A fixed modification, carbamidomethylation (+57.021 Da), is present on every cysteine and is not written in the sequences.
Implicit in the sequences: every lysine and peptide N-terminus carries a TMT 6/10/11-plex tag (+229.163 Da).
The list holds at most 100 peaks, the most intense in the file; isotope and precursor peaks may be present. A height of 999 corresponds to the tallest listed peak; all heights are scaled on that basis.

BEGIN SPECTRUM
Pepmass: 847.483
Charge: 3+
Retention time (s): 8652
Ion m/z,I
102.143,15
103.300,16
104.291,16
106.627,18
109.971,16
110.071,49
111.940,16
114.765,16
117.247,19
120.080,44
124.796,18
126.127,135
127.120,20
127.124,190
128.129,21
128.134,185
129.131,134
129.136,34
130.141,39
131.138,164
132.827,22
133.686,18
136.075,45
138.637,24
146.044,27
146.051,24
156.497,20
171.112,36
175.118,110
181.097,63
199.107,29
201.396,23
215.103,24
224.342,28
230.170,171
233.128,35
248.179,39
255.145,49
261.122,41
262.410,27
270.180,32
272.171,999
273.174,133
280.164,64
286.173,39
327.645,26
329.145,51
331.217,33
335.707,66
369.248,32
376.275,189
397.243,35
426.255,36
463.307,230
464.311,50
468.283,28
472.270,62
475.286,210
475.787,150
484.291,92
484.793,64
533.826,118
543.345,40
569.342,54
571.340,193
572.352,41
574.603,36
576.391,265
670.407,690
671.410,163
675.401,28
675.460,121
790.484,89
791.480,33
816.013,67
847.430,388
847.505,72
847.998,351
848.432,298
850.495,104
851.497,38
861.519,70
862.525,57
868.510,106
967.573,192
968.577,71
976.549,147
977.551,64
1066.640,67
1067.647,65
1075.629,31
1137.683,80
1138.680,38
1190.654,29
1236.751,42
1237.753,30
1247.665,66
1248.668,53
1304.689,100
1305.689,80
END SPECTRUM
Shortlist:
1. QNVVPTVVAVGGDVDADVLSK (confidence 99%)
Theoretical neutral mass: 2539.4263 Da; Cleavages seen: 18 of 20; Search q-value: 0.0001; Protein match: VWFA domain-containing protein (COL6A2, A0ABI8AFK9); Species: Felis catus
Labelled peaks: {"376.275": "y1", "463.307": "y2", "576.391": "y3", "675.460": "y4", "790.484": "y5", "861.519": "y6", "976.549": "y7", "1075.629": "y8", "1190.654": "y9", "1247.665": "y10", "1304.689": "y11", "472.270": "b2", "571.340": "b3", "670.407": "b4", "868.510": "b6", "967.573": "b7", "1066.640": "b8", "1137.683": "b9", "1236.751": "b10", "850.495": "b6-H2O", "543.345": "a3", "171.112": "internal VA", "181.097": "internal PT-H2O", "199.107": "internal PT", "215.103": "internal DV", "270.180": "internal VVA", "329.145": "internal VGGD", "369.248": "internal VVAV", "397.243": "internal VVPT", "468.283": "internal PTVVA", "230.170": "tag ion", "126.127": "tag reporter", "127.120": "tag reporter", "127.124": "tag reporter", "128.129": "tag reporter", "128.134": "tag reporter", "129.131": "tag reporter", "129.136": "tag reporter", "130.141": "tag reporter", "131.138": "tag reporter", "464.311": "y2 isotope", "572.352": "b3 isotope", "671.410": "b4 isotope", "791.480": "y5 isotope", "851.497": "b6-H2O isotope", "862.525": "y6 isotope", "968.577": "b7 isotope", "977.551": "y7 isotope", "1067.647": "b8 isotope", "1138.680": "b9 isotope", "1237.753": "b10 isotope", "1248.668": "y10 isotope", "1305.689": "y11 isotope"}

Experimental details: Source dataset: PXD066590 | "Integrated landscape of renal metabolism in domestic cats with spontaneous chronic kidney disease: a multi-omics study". The analysed material came from Felis catus. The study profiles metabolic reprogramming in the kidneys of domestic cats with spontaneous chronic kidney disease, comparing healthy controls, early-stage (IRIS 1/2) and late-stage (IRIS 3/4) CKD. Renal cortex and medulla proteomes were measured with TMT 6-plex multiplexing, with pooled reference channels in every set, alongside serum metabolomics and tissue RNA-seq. The sample: material: kidney cortex. The digestion used trypsin. Instrument for these spectra: Orbitrap Fusion Lumos.